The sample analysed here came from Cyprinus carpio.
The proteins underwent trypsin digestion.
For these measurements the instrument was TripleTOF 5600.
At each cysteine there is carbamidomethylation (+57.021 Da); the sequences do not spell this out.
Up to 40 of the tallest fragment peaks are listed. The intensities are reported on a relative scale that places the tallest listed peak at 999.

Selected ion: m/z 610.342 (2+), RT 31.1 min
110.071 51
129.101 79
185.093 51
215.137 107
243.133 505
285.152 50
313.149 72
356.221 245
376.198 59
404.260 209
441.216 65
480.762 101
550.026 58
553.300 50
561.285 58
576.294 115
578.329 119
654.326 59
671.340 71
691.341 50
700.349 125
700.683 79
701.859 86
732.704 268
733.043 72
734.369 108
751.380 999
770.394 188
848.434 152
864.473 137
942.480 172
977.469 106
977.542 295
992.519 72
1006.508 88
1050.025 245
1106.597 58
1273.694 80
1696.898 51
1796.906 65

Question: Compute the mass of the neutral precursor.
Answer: Neutral mass = 2 × (m/z − 1.00728) = 1218.669 Da.

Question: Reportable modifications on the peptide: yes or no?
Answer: No.

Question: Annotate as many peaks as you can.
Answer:
- y3 +HER, 441.216
- y5 +NV, 654.326
- y6 +P, 751.380
- y6 2+, 376.198
- y7 +I, 864.473
- y8 +I, 977.542
- y9 +E, 1106.597
- b2 +IE, 243.133
- b3 +I, 356.221
- y6-NH3, 734.369
- y8-NH3 2+, 480.762
- a2, 215.137
- imm. H, 110.071

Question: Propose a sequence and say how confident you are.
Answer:
#1 IEIIPNVHER, 0.99